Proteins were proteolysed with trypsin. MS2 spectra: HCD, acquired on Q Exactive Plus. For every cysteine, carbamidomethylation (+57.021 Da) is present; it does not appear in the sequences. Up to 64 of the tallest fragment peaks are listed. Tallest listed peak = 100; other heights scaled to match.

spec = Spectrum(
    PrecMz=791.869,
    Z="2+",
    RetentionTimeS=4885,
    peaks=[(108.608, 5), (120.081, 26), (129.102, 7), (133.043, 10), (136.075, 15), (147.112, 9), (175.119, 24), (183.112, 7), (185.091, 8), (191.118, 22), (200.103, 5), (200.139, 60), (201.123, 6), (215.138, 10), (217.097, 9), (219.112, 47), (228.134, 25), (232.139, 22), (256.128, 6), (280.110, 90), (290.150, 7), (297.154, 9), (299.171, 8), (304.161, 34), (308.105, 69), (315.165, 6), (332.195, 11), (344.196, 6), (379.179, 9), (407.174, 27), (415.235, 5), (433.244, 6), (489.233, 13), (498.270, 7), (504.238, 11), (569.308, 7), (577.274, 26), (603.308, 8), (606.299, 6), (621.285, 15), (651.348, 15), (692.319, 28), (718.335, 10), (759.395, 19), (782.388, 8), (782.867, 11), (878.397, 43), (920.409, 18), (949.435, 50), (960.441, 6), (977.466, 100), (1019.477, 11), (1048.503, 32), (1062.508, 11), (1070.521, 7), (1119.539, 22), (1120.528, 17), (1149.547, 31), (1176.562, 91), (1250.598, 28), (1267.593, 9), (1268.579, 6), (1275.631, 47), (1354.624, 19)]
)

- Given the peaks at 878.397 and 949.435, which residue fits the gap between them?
  Delta = 71.038; match: alanine (A) (residue mass 71.037).

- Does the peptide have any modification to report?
  No modifications to list.

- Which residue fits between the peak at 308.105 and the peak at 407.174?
  The residue mass of valine (V) is 99.068, which matches the gap of 99.069.

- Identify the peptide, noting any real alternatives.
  {"CFVGGLAWATTDER": "98%"}

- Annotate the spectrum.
  immonium F = 120.081; a1 = 133.043; y1 = 175.119; internal-GGL = 228.134; a2 = 280.110; internal-GGLA = 299.171; y2 = 304.161; b2 = 308.105; a3 = 379.179; b3 = 407.174; y5 = 621.285; y6 = 692.319; p-H2O²⁺ = 782.867; y7 = 878.397; y8 = 949.435; y10 = 1119.539; y11 = 1176.562; y12 = 1275.631

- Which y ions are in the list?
  y1, y2, y5, y6, y7, y8, y10, y11 and y12.

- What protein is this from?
  RRM domain-containing protein (AXG93_3562s1000, A0A176WRZ2), residues 48 to 61; the same sequence is also encoded elsewhere (other genes: 1).